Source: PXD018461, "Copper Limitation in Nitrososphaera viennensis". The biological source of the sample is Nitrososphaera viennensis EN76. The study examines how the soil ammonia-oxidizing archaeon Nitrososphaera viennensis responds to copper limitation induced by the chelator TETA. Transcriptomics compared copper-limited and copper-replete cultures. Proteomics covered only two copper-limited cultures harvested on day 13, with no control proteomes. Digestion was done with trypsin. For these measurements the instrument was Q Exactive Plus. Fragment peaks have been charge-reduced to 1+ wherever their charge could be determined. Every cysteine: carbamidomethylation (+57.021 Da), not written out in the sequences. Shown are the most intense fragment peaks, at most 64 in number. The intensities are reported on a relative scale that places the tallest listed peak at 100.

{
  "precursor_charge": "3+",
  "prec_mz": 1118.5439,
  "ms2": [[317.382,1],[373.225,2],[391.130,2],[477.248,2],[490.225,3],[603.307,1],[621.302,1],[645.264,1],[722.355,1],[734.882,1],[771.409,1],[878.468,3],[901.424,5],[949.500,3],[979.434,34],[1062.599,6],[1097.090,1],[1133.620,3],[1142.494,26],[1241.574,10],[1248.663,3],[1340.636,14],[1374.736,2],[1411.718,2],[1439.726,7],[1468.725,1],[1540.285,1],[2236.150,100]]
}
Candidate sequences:
1. LTGNLEHIALADYGMSDLVVVYPCTANTMGK (confidence 0.99)
Error: -1.3 ppm
Explained intensity: 53%
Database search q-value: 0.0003
Order not fixed by the main ion series: L1-I8, M15-D17, P23-C24, A26-K31
Matched peaks: 621.302 [y6], 722.355 [y7], 979.434 [y9], 490.225 [y9(2+)], 1142.494 [y10], 1241.574 [y11], 1340.636 [y12], 1439.726 [y13], 878.468 [b8], 949.500 [b9], 1062.599 [b10], 1133.620 [b11], 1248.663 [b12], 1411.718 [b13], 1468.725 [b14], 734.882 [b14(2+)], 901.424 [b17(2+)], 391.130 [GMSD internal], 645.264 [PCTANT internal]